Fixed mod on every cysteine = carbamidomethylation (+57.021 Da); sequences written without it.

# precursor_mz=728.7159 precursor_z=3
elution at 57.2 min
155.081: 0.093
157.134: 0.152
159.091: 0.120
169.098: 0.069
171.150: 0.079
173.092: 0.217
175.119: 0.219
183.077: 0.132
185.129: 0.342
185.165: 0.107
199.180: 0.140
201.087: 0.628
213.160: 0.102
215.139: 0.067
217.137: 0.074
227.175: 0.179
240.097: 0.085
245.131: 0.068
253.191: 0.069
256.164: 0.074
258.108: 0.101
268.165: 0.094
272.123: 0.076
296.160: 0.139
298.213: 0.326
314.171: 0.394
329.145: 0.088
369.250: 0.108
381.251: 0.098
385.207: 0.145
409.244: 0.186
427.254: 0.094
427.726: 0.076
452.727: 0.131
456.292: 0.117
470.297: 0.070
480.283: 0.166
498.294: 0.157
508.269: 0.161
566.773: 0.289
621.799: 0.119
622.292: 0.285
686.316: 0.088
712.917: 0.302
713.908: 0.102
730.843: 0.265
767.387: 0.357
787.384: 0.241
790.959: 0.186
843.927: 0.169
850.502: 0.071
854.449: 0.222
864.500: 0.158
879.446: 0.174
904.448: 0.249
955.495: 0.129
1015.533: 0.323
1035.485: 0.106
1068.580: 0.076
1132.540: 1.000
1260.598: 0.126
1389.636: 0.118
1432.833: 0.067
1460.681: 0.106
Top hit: EALLALLAEQPMHGYQMIR, probability 0.99
Molecular formula: C97H158N26O27S2 | Precursor mass error: +1.3 ppm | Matched intensity: 70% | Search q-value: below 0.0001 | Taxon: Frankia alni | Order taken from the database: E1-A2, G14-I18
Assigned peaks:
175.119,y1+ +R
767.387,y6+
904.448,y7+ +H
452.727,y7++
1035.485,y8+ +M
1132.540,y9+ +P
566.773,y9++
1260.598,y10+ +Q
1389.636,y11+ +E
1460.681,y12+ +A
730.843,y12++
787.384,y13++ +L
843.927,y14++ +L
879.446,y15++ +A
201.087,b2+ +EA
314.171,b3+ +L
427.254,b4+ +L
498.294,b5+ +A
622.292,y10-NH3++
686.316,y11-H2O++
183.077,b2-H2O+
296.160,b3-H2O+
409.244,b4-H2O+
480.283,b5-H2O+
173.092,a2+
470.297,a5+
157.134,internal AL-CO
185.129,internal AL
199.180,internal LL-CO
217.137,internal MI-CO
227.175,internal LL
240.097,internal EQ-H2O
245.131,internal MI
258.108,internal EQ
298.213,internal ALL
329.145,internal AEQ
369.250,internal ALLA

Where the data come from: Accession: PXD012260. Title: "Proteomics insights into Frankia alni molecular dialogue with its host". The analysed material came from Frankia alni ACN14a. The sample: strain: ACN14a. enzyme=trypsin. Run on Q Exactive.